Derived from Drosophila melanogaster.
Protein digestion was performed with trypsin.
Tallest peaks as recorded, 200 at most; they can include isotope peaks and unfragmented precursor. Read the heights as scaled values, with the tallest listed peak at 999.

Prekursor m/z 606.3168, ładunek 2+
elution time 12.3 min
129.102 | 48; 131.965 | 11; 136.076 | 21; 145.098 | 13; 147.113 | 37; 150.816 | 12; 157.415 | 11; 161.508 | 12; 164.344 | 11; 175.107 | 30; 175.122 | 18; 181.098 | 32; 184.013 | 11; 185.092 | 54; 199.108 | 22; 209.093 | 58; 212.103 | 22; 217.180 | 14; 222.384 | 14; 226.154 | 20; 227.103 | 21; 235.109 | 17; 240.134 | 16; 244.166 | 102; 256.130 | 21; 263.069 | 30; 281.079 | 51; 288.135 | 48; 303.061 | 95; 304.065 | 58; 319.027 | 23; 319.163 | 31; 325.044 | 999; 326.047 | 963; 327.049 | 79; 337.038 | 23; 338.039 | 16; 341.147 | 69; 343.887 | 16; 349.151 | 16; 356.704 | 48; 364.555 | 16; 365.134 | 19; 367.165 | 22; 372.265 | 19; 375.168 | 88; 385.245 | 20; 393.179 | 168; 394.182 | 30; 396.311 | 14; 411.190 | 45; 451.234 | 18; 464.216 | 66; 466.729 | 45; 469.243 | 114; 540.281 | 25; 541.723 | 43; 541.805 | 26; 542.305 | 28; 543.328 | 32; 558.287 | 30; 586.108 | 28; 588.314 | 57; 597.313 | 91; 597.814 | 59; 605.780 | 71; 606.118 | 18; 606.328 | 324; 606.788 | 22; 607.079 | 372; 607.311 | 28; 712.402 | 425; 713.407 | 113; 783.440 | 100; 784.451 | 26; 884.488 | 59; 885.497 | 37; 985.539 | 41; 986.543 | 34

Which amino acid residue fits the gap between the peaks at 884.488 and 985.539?
The peaks are 101.051 apart, matching threonine (T) with residue mass 101.048.

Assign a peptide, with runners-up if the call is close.
EPTTAPNEKPK
Match probability: 0.99
Not ruled out: none

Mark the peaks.
y1-H2O (129.102), y1 (147.113), a2 (199.108), b2-H2O (209.093), y2-H2O (226.154), b2 (227.103), y2 (244.166), internal-PNE (341.147), y6++ (356.704), y3 (372.265), b4-H2O (411.190), internal-PNEK (469.243), y10++ (541.805), y10++ 13C (542.305), parent-H2O++ (597.313), parent-H2O++ 13C (597.814), y6 (712.402), y6 13C (713.407), y7 (783.440), y8 (884.488), y8 13C (885.497), y9 (985.539), y9 13C (986.543)

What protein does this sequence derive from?
FI22814p1 (CG12288-RA, S5NID7), residues 127 to 137 (shared; other genes: 1).

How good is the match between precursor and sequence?
The expected m/z is 606.3170, making the error -0.3 ppm.